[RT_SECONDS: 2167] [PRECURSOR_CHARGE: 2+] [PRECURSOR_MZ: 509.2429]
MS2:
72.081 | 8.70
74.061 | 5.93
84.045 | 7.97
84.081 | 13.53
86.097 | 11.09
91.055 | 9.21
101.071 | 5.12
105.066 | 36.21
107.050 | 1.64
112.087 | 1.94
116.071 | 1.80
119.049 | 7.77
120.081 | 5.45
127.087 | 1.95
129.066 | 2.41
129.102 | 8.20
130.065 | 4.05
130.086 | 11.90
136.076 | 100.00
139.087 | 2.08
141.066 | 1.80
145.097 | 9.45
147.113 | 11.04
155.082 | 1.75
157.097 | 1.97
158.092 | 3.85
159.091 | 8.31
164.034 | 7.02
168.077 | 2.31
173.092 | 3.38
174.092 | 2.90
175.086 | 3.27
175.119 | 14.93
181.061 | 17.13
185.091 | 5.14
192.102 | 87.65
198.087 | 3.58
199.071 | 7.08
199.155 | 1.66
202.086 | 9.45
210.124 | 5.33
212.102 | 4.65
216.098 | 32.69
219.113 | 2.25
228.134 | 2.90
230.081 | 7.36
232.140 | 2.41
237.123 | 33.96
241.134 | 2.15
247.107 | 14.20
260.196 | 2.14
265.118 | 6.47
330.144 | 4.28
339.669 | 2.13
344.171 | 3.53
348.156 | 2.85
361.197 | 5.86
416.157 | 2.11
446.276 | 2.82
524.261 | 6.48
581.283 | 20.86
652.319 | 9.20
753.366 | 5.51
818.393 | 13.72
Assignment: YTTAGYWR
How sure: high, 99%
Theoretical neutral mass: 1016.4716 Da; Precursor error: -0.3 ppm; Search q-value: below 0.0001; Source protein: Putative endopeptidase lytE (BG04_2126, A0A0B6AM27); Taxon: Priestia megaterium; Precursor neutral mass: 1016.471 Da; Order taken from the database: Y1-T2
Peak labels: Imm-Y 136.076; a2 237.123; y4 581.283; y1 175.119; b2-H2O 247.107; y5 652.319; Imm-W 159.091; y3 524.261; b2 265.118; Imm-T 74.061; y2 361.197; y6 753.366; y1-NH3 158.092; y2-NH3 344.171; b3-H2O 348.156; Imm-R-NH3 112.087

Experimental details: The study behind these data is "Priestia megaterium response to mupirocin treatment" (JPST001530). The sample originates from Priestia megaterium NBRC 15308 = ATCC 14581. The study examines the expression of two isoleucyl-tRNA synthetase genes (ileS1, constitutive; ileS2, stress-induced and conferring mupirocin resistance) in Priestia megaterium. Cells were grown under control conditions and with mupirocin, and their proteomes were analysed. Experimental condition: strain: NBRC 15308 (ATCC 14581). Proteolytic enzyme: trypsin. Mass spectrometer used: Q Exactive.